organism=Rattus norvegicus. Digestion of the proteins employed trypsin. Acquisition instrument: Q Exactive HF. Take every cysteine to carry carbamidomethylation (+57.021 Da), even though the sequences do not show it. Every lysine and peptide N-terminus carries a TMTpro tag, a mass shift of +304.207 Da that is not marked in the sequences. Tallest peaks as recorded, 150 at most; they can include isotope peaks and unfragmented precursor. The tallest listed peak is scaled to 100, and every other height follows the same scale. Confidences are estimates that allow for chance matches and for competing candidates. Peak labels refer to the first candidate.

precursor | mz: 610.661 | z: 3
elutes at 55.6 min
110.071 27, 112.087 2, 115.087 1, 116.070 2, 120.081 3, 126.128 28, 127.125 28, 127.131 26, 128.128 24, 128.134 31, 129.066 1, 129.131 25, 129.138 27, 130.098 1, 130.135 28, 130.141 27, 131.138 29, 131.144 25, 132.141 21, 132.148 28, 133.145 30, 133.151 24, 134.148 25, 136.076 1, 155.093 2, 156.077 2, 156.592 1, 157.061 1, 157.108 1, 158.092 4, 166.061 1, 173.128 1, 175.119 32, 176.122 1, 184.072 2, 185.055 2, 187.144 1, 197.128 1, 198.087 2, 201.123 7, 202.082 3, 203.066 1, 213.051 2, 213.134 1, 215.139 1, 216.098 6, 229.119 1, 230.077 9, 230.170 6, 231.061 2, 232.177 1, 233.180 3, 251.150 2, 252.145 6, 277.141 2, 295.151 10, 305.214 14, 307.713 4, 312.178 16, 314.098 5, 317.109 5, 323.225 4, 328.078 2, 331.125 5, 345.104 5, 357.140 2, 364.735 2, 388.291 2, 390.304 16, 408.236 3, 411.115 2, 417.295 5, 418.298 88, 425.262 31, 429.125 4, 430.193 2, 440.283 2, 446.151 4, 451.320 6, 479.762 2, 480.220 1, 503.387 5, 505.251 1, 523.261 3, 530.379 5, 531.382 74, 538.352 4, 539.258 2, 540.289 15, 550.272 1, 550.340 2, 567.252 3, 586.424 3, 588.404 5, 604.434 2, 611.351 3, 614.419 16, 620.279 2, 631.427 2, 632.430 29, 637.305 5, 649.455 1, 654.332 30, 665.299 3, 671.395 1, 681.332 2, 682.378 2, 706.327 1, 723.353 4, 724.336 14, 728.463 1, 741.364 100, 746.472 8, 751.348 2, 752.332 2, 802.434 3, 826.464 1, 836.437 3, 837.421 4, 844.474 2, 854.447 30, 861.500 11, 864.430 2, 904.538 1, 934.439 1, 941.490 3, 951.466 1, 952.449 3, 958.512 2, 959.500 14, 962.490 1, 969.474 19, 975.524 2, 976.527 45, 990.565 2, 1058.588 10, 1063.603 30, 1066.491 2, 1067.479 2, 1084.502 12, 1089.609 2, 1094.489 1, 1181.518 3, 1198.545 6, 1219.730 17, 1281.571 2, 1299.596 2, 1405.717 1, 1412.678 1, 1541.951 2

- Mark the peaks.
  175.119 (y(1) +R), 312.178 (y(2) +H), 156.592 (y(2)^2), 425.262 (y(3) +I), 213.134 (y(3)^2), 540.289 (y(4) +D), 654.332 (y(5) +N), 741.364 (y(6) +S), 854.447 (y(7) +L), 969.474 (y(8) +D), 1084.502 (y(9) +D), 1198.545 (y(10) +N), 1299.596 (y(11) +T), 1412.678 (y(12) +L), 418.298 (b(1) +L), 531.382 (b(2) +L), 632.430 (b(3) +T), 746.472 (b(4) +N), 861.500 (b(5) +D), 976.527 (b(6) +D), 1089.609 (b(7) +L), 1405.717 (b(10) +SND), 157.108 (y(1)-H2O), 158.092 (y(1)-NH3), 295.151 (y(2)-NH3), 408.236 (y(3)-NH3), 523.261 (y(4)-NH3), 637.305 (y(5)-NH3), 723.353 (y(6)-H2O), 724.336 (y(6)-NH3), 836.437 (y(7)-H2O), 837.421 (y(7)-NH3), 951.466 (y(8)-H2O), 952.449 (y(8)-NH3), 1066.491 (y(9)-H2O), 1067.479 (y(9)-NH3), 1181.518 (y(10)-NH3), 1281.571 (y(11)-H2O), 614.419 (b(3)-H2O), 728.463 (b(4)-H2O), 844.474 (b(5)-NH3), 958.512 (b(6)-H2O), 959.500 (b(6)-NH3), 390.304 (a(1)), 503.387 (a(2)), 604.434 (a(3)), 173.128 (int. LS-CO), 184.072 (int. SN-H2O), 187.144 (int. LT-CO), 197.128 (int. LT-H2O), 198.087 (int. TN-H2O), 201.123 (int. LS), 202.082 (int. SN), 203.066 (int. DD-CO), 215.139 (int. LT), 216.098 (int. TN), 229.119 (int. DL), 230.077 (int. ND), 231.061 (int. DD), 251.150 (int. IH), 317.109 (int. SND), 331.125 (int. TND), 345.104 (int. NDD), 430.193 (int. DLSN), 446.151 (int. TNDD), 480.220 (int. NDIH), 110.071 (imm H), 112.087 (imm R-NH3), 305.214 (tag ion), 126.128 (reporter ion), 127.125 (reporter ion), 127.131 (reporter ion), 128.128 (reporter ion), 128.134 (reporter ion), 129.131 (reporter ion), 129.138 (reporter ion), 130.135 (reporter ion), 130.141 (reporter ion), 131.138 (reporter ion), 131.144 (reporter ion), 132.141 (reporter ion), 132.148 (reporter ion), 133.145 (reporter ion), 133.151 (reporter ion), 134.148 (reporter ion), 176.122 (y(1)+i)

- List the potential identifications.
    LLTNDDLSNDIHR, 99%

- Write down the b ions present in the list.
  b1, b2, b3, b4, b5, b6, b7 and b10.

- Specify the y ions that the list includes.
  y1, y2, y3, y4, y5, y6, y7, y8, y9, y10, y11 and y12.

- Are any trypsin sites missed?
  The peptide contains none.

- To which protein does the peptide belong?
  25-hydroxycholesterol 7-alpha-hydroxylase (Cyp7b1, Q63688), residues 33 to 45.